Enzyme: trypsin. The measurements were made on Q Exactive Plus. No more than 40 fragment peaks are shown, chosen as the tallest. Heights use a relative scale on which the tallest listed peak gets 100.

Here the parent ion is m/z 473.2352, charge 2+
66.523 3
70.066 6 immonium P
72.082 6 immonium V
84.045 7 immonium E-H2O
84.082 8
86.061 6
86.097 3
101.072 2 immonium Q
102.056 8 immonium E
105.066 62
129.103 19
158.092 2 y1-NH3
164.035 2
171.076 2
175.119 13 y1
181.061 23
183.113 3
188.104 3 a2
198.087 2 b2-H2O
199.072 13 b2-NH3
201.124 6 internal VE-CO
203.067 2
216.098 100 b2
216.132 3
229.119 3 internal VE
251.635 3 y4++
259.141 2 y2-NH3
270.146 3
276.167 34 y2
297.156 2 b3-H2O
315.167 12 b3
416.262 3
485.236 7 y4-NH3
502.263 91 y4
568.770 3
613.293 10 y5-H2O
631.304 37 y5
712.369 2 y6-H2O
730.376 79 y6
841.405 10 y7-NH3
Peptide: SQVEPETR, almost certain
Mods: none; Theoretical neutral mass: 944.4563 Da; Mass error: -0.5 ppm; Share of listed intensity explained: 76%; Backbone bonds with an ion: 5 of 7; Measured neutral mass: 944.456 Da; Residues the ladder does not order: S1-Q2, P5-E6